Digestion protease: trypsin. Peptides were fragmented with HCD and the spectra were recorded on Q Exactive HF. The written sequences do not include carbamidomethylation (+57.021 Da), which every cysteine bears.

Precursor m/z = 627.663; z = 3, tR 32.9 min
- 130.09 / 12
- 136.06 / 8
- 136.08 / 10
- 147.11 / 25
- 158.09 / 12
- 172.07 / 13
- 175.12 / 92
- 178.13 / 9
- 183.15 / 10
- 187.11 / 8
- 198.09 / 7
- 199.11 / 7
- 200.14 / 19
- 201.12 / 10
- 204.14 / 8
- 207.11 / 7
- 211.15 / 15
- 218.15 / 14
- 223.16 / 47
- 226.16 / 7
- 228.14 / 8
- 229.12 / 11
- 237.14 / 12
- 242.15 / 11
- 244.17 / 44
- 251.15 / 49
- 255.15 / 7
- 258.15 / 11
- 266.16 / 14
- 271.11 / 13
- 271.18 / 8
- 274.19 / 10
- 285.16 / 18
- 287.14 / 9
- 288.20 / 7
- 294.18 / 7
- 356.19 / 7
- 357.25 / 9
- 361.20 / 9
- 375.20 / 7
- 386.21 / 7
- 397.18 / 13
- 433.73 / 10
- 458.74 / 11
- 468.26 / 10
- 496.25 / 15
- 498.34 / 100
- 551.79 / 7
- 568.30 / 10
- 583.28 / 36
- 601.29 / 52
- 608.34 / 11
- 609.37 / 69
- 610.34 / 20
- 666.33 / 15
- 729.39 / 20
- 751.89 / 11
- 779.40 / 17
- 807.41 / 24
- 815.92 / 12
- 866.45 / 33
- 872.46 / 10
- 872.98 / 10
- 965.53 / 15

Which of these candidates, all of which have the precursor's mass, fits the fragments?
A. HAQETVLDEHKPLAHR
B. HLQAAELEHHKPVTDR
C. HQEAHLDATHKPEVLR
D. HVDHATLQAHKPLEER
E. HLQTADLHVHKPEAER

Best fit: E
How many b and y ions does each candidate match? 6 for A, 5 for B, 4 for C, 3 for D and 16 for E.

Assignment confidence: firm, 99%
Peak assignments: 158.09 -> y1-NH3; 175.12 -> y1; 201.12 -> DL-CO internal; 223.16 -> a2; 226.16 -> KP internal; 229.12 -> DL internal; 237.14 -> HV internal; 242.15 -> LQ internal; 251.15 -> b2; 266.16 -> HK internal; 287.14 -> y2-NH3; 356.19 -> y6-H2O(2+); 361.20 -> b3-H2O; 375.20 -> y3; 433.73 -> y7(2+); 458.74 -> b8(2+); 551.79 -> y9(2+); 583.28 -> y5-H2O; 601.29 -> y5; 608.34 -> y10(2+); 666.33 -> b6; 729.39 -> y6; 751.89 -> y13(2+); 779.40 -> b7; 807.41 -> y14-NH3(2+); 815.92 -> y14(2+); 866.45 -> y7; 872.46 -> y15(2+); 965.53 -> y8